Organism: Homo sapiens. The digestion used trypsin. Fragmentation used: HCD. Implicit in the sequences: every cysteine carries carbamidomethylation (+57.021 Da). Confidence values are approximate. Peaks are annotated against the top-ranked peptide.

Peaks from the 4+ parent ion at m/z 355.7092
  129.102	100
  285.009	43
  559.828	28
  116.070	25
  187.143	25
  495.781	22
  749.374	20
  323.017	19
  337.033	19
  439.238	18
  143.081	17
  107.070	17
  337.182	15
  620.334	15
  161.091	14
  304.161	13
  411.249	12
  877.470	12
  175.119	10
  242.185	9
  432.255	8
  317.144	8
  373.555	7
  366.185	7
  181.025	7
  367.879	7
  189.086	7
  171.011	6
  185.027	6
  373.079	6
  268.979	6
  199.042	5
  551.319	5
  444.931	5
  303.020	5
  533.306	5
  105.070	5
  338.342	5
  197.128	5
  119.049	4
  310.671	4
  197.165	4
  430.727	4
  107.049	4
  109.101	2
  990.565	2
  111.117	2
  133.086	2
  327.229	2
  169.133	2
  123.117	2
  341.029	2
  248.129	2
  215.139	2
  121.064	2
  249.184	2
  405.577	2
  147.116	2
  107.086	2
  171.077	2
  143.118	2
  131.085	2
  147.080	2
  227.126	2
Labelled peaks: 161.091 a2, 171.077 b2-H2O, 175.119 y1, 189.086 b2, 304.161 y2, 310.671 y5++, 366.185 y6-H2O++, 373.555 y9+++, 411.249 y10+++, 430.727 y7-NH3++, 432.255 y3, 439.238 y7++, 444.931 y11+++, 495.781 y8++, 533.306 y4, 551.319 y9-NH3++, 559.828 y9++, 620.334 y5, 749.374 y6, 877.470 y7
Best candidate: STLKIKESTKER
Confidence: 99%
Modified residues: none | Organism: Homo sapiens | Order not fixed by the main ion series: none